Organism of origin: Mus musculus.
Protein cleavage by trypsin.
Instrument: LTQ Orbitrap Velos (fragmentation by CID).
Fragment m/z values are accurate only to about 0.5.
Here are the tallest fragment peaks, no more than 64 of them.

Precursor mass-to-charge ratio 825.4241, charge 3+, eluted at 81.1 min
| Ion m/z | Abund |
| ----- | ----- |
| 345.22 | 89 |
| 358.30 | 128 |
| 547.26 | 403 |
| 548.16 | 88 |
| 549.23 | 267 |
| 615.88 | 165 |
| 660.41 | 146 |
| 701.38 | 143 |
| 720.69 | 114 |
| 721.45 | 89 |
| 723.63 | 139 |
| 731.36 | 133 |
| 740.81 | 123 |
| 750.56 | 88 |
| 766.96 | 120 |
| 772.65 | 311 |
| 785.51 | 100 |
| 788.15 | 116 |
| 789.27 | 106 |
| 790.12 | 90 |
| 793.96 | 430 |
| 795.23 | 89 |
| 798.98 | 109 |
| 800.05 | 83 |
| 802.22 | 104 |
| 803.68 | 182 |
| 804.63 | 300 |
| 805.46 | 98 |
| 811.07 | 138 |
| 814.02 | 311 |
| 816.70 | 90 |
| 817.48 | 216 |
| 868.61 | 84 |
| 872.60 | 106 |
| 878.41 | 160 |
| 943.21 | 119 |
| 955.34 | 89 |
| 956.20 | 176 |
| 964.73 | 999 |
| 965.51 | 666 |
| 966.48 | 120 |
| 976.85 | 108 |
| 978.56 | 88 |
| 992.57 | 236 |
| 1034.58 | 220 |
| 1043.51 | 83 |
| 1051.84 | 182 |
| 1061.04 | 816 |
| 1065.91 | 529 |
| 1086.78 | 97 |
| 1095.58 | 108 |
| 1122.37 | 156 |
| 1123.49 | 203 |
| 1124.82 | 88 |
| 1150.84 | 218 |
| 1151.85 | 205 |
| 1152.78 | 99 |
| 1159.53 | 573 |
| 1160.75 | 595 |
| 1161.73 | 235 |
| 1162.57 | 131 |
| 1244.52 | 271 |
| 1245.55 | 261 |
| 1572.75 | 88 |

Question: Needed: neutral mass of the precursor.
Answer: Take the m/z, subtract 1.00728, multiply what remains by 3, and you get 2473.250 Da.

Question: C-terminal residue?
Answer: That is arginine (R).

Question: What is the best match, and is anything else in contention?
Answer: [+229.1629]-DSDLATQNRPLWQC[+125.0477]FLGR
Confidence in the match: 0.99

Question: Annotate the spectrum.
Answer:
y3 or b1 345.22
b3 547.26
b3 iso1 548.16
b9^2+ 615.88
b4 660.41
b5 731.36
b12^2+ 814.02
y13^2+ 872.60
b13^2+ 878.41
y15^2+ 964.73
y7 1034.58
y17^2+ or b15^2+ 1065.91
b16^2+ 1122.37
b17^2+ 1150.84
y9 1244.52
y9 iso1 1245.55

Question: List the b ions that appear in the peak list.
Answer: b3, b4, b5, b9, b12, b13, b16 and b17.

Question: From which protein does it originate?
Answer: Sister chromatid cohesion protein PDS5 homolog A (Pds5a, Q6A026), residues 313 to 330.